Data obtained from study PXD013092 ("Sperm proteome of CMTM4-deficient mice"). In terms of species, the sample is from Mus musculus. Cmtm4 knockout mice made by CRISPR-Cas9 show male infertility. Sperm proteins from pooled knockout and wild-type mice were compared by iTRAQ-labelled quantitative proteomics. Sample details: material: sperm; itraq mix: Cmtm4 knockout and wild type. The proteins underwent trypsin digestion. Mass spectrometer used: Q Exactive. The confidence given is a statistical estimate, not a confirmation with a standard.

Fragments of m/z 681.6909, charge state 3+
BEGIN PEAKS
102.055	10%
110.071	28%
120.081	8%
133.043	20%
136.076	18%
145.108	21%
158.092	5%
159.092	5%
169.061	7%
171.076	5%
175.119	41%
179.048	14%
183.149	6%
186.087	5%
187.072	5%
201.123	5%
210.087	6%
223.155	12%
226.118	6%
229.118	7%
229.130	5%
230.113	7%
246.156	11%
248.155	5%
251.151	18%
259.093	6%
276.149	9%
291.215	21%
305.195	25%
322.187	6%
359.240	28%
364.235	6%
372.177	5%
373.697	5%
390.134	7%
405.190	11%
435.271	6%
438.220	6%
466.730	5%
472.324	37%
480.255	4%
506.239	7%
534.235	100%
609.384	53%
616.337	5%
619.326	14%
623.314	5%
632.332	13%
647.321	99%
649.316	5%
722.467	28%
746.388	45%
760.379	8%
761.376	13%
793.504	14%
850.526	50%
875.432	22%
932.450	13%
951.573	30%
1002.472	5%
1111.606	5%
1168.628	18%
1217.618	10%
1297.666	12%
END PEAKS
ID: (itraq4)-MEEIVEGC(cam)TGALHILAR - 90%
PTMs: an iTRAQ 4-plex tag on the N-terminus and carbamidomethylation on C8 | Molecular formula: C84[13C]3H147N24[15N]O27S2 | Explained intensity: 82% | Stretches of unproven order: none
Assignments: b3 = 534.235; b4 = 647.321; y5 = 609.384; y8 = 850.526; b5 = 746.388; y1 = 175.119; y4 = 472.324; y9 = 951.573; immonium H = 110.071; y6 = 722.467; y3 = 359.240; y5^2 = 305.195; b6 = 875.432; tag ion = 145.108; immonium C(cam) = 133.043; y11 = 1168.628; LH internal = 251.151; a4 = 619.326; y7 = 793.504; b7 = 932.450; y12 = 1297.666; LH-CO internal = 223.155; y2 = 246.156; b2 = 405.190; immonium E = 102.055; b1 = 276.149; VE internal = 229.118; EG-H2O internal = 169.061; TGA internal = 230.113; a3 = 506.239; LHI internal = 364.235; ALHI internal = 435.271; EE internal = 259.093; ALH internal = 322.187; y1-NH3 = 158.092; y10 = 1111.606; VE-CO internal = 201.123; y2-NH3 = 229.130; EEI internal = 372.177; a1 = 248.155; EG internal = 187.072